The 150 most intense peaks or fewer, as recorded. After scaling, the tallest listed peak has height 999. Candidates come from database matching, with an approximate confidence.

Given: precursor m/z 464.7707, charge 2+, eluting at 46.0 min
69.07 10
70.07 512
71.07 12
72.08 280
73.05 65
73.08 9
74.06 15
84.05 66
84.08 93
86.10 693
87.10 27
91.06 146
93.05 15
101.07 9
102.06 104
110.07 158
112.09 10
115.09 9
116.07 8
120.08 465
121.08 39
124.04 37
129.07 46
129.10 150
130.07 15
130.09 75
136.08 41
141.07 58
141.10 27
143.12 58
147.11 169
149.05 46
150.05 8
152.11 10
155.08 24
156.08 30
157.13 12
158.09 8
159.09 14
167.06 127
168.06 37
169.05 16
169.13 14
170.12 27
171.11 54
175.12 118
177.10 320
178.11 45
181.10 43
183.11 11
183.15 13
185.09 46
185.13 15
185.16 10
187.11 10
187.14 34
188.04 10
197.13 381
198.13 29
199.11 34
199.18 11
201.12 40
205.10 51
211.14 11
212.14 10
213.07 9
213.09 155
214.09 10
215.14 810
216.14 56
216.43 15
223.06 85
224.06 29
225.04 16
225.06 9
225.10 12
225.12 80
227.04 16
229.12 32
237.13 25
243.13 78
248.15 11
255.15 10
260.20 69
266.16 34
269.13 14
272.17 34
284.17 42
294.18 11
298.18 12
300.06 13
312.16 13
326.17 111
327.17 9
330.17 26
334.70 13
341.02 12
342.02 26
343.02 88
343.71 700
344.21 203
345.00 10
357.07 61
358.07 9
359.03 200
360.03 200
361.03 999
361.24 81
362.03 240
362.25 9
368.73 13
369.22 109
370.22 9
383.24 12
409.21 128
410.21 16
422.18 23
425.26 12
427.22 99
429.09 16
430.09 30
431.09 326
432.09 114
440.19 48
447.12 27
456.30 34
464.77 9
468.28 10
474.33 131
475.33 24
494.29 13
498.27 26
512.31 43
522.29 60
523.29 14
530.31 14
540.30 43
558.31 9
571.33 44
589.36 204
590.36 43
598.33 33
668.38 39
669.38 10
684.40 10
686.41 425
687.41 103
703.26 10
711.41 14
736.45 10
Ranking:
  ELPDLTLK: almost certain
Mods: none
Theoretical neutral mass: 927.5277 Da
Precursor error: -0.9 ppm
Share of listed intensity explained: 43%
Cleavages seen: 6 of 7
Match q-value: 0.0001
Explained peaks: 147.11 -> y(1) +K, 260.20 -> y(2) +L, 361.24 -> y(3) +T, 474.33 -> y(4) +L, 589.36 -> y(5) +D, 686.41 -> y(6) +P, 343.71 -> y(6)++, 243.13 -> b(2) +EL, 129.10 -> y(1)-H2O, 130.09 -> y(1)-NH3, 334.70 -> y(6)-H2O++, 225.12 -> b(2)-H2O, 102.06 -> a(1), 215.14 -> a(2), 464.77 -> precursor++, 312.16 -> int DLT-H2O, 326.17 -> int LPD, 330.17 -> int DLT, 427.22 -> int PDLT, 540.30 -> int PDLTL, 70.07 -> Imm-P, 74.06 -> Imm-T, 84.05 -> Imm-E-H2O, 84.08 -> Imm-K-NH3, 86.10 -> Imm-L/I, 71.07 -> Imm-P isotope, 87.10 -> Imm-L/I isotope, 216.14 -> a(2) isotope, 327.17 -> int LPD isotope, 344.21 -> y(6)++ isotope, 362.25 -> y(3) isotope, 475.33 -> y(4) isotope, 590.36 -> y(5) isotope, 687.41 -> y(6) isotope

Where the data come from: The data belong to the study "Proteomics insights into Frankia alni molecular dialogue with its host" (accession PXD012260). Sample origin: Frankia alni ACN14a. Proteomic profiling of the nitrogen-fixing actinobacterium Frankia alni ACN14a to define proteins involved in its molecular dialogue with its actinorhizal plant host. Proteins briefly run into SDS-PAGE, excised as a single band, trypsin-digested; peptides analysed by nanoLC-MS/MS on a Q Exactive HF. The sample: strain: ACN14a. Proteolytic enzyme: trypsin.